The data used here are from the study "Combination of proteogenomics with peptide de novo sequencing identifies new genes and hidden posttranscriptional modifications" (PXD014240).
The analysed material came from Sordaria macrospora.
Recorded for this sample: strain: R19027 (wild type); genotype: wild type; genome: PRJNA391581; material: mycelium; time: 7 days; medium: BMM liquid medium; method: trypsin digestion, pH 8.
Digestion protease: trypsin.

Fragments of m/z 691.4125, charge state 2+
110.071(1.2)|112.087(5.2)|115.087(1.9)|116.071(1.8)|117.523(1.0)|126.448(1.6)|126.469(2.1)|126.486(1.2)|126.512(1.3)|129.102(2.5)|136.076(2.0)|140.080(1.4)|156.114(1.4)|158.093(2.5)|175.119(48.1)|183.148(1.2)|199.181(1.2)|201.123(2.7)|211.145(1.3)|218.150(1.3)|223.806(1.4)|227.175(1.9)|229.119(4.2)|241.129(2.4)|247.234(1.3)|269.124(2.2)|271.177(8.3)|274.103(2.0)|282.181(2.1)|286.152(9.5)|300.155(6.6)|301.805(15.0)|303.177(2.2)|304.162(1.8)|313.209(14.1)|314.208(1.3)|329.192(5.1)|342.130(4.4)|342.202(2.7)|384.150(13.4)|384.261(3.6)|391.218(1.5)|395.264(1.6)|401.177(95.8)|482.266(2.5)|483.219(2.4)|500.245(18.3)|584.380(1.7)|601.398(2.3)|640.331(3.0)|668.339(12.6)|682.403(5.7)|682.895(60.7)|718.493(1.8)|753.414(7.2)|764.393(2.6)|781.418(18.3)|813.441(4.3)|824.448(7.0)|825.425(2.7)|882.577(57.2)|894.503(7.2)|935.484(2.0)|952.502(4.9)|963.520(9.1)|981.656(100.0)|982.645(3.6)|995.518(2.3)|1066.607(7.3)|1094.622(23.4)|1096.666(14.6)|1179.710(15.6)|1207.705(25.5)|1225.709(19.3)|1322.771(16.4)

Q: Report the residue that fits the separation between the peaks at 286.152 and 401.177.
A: They sit 115.025 apart, and that matches aspartate (D) (residue mass 115.027).

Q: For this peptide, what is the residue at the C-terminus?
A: R (arginine).

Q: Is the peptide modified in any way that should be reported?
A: No modifications to list.

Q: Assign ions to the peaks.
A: 112.087 [Imm-R-NH3] | 158.093 [y1-NH3] | 175.119 [y1] | 199.181 [internal-IL-CO] | 201.123 [internal-LS] | 227.175 [internal-IL] | 269.124 [b2-NH3] | 271.177 [y2-NH3] | 282.181 [internal-PAI] | 286.152 [b2] | 314.208 [internal-ILS] | 384.150 [b3-NH3] | 384.261 [y3-NH3] | 391.218 [b7^2] | 395.264 [internal-PAIL] | 401.177 [b3] | 482.266 [b9-H2O^2] | 483.219 [b4-NH3] | 500.245 [b4] | 584.380 [y5-NH3] | 601.398 [y5] | 668.339 [b6] | 682.403 [precursor-H2O^2] | 682.895 [precursor-NH3^2] | 764.393 [b7-NH3] | 781.418 [b7] | 882.577 [y8] | 894.503 [b8] | 963.520 [b9-H2O] | 981.656 [y9] | 1094.622 [b10] | 1096.666 [y10] | 1179.710 [a11] | 1207.705 [b11] | 1225.709 [y11]

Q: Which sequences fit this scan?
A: {"REDVPAILSLIR": "99%"}